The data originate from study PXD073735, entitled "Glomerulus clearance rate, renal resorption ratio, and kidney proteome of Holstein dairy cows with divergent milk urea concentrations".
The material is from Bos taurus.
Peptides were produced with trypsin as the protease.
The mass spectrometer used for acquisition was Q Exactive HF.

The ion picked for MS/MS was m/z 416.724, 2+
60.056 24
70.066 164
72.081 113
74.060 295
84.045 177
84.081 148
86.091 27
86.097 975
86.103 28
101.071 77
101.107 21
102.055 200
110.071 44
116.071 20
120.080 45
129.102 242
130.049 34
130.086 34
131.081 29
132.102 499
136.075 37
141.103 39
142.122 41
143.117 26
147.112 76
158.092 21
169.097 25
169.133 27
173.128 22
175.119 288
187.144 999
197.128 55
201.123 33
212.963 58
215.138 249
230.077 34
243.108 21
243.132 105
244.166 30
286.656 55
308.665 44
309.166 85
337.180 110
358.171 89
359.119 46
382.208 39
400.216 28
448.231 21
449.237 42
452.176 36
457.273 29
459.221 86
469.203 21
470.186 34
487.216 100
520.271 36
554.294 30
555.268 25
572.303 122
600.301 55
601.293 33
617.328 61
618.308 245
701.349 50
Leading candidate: TLKNDEL (confidence 75%) or something unlisted (confidence 25%)
Observed mass: 831.433 Da
Annotation:
a1+: 74.060
imm(E-H2O): 84.045
imm(K-NH3): 84.081
imm(L/I): 86.097
imm(K): 101.107
imm(E): 102.055
y1+: 132.102
a2+: 187.144
b2-H2O+: 197.128
b2+: 215.138
internal-ND: 230.077
y2-H2O+: 243.132
b5++: 286.656
internal-KND: 358.171
internal-NDE: 359.119
b4+: 457.273
internal-KNDE: 487.216
b5-H2O+: 554.294
b5+: 572.303
y5-H2O+: 600.301
y5+: 618.308
b6+: 701.349